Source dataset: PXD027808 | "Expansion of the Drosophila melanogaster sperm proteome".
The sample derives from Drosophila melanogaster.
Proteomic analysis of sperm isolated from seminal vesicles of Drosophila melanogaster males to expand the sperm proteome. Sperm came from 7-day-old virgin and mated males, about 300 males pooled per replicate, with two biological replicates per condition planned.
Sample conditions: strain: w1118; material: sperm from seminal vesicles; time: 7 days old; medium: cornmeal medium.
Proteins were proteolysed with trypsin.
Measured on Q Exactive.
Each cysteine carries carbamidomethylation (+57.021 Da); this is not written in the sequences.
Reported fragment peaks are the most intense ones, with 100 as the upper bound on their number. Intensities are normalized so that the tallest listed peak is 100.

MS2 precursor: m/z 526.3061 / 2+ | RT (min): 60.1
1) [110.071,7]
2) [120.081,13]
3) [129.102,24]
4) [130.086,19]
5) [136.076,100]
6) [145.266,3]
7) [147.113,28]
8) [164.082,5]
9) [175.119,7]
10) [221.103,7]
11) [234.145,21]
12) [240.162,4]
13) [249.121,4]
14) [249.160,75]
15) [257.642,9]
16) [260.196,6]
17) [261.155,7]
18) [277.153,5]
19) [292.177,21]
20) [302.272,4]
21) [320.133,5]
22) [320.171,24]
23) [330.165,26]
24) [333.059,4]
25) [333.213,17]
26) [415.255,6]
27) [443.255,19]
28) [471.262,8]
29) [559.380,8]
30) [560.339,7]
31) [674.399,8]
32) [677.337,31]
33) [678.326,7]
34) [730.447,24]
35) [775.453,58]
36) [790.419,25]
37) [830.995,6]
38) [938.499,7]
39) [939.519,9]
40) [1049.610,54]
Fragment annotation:
- 129.102: y1-H2O
- 130.086: y1-NH3
- 136.076: immonium Y
- 147.113: y1
- 234.145: y2
- 249.160: a2
- 277.153: b2
- 330.165: int(TDL)
- 333.213: y3
- 559.380: y5
- 674.399: y6
- 775.453: y7
Best candidate: LYTDLIVSK [almost certain]
Chemical formula: C49H82N10O15 | Mass error: +1.5 ppm | Matched intensity: 54% | Bond coverage: 6 of 8 | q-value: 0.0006 | From protein: Dynein axonemal heavy chain 7 (Dhc36C, A0A6H2EJG3) | Location: 437-445